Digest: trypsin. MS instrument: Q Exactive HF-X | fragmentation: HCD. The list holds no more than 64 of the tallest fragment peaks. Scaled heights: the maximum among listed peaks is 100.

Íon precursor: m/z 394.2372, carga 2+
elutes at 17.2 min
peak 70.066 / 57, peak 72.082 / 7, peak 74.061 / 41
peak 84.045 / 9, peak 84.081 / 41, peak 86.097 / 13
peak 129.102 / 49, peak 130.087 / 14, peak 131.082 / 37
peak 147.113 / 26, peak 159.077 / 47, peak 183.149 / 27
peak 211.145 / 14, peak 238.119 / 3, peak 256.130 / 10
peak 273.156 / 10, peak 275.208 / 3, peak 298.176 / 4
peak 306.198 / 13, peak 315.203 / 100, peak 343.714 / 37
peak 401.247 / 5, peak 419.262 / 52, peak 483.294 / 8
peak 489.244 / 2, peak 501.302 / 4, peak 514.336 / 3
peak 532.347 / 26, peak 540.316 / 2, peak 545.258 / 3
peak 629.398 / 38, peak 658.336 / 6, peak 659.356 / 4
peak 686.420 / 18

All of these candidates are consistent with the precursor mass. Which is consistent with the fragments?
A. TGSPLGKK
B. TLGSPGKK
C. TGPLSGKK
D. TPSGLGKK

Answer: C (TGPLSGKK). Matching the b and y ions to the spectrum gives 7 for A, 4 for B, 10 for C and 4 for D.

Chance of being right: 0.99
Assignments:
m/z 147.113: y(1)
m/z 275.208: y(2)
m/z 419.262: y(4)
m/z 532.347: y(5)
m/z 629.398: y(6)
m/z 315.203: y(6)^2
m/z 686.420: y(7)
m/z 343.714: y(7)^2
m/z 159.077: b(2)
m/z 256.130: b(3)
m/z 129.102: y(1)-H2O
m/z 130.087: y(1)-NH3
m/z 401.247: y(4)-H2O
m/z 514.336: y(5)-H2O
m/z 306.198: y(6)-H2O^2
m/z 238.119: b(3)-H2O
m/z 74.061: a(1)
m/z 131.082: a(2)
m/z 183.149: int PL-CO
m/z 211.145: int PL
m/z 273.156: int SGK
m/z 298.176: int PLS
m/z 483.294: int PLSGK
m/z 70.066: imm. P
m/z 84.081: imm. K-NH3
m/z 86.097: imm. L/I